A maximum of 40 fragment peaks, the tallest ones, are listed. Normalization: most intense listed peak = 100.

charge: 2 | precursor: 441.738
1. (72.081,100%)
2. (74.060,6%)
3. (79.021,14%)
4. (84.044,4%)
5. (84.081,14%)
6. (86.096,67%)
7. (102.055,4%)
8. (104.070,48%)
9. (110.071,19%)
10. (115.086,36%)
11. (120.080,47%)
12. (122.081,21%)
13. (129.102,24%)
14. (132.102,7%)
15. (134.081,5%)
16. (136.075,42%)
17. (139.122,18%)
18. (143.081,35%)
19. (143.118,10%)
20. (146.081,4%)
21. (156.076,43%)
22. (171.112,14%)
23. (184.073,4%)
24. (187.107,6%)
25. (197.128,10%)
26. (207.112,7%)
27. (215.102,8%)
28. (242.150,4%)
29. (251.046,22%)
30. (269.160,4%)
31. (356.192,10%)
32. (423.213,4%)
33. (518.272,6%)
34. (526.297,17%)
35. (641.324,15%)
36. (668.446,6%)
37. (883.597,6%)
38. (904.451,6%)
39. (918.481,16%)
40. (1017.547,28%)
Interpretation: AAVDGISLH
Probability correct: 99%
Close rivals: nothing close
Molecular formula: C38H63N11O13
Theoretical neutral mass: 881.4607 Da
Matched intensity: 51%
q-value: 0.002
Protein match: Nuclear pore complex protein Nup155 (NUP155, O75694)
Residues: 850-858
Organism: Homo sapiens
Order not fixed by the main ion series: G5-I6
Peak labels: 72.081 Imm-V; 86.096 Imm-L/I; 156.076 y1+; 115.086 a2+; 143.081 b2+; 110.071 Imm-H; 526.297 y5+; 641.324 y6+; 171.112 int. AV; 356.192 y3+; 143.118 int. AV-CO; 215.102 int. VD; 187.107 int. VD-CO; 242.150 b3+; 269.160 y2+

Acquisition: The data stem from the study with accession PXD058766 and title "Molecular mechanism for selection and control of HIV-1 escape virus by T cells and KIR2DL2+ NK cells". Species listed for the study: Homo sapiens and Human immunodeficiency virus 1. Experimental condition: strain: CD4.221-C*12:02; material: B lymphoblastoid cells; treatment: HIV-1 NL4-3 infection; genotype: virus wild type; time: 3 days post infection; extract: HLA class I peptides (W6/32 immunoprecipitation); fraction: odd fraction pool. The experiment did not involve protease digestion of the sample. The experiment used Q Exactive HF as its mass spectrometer.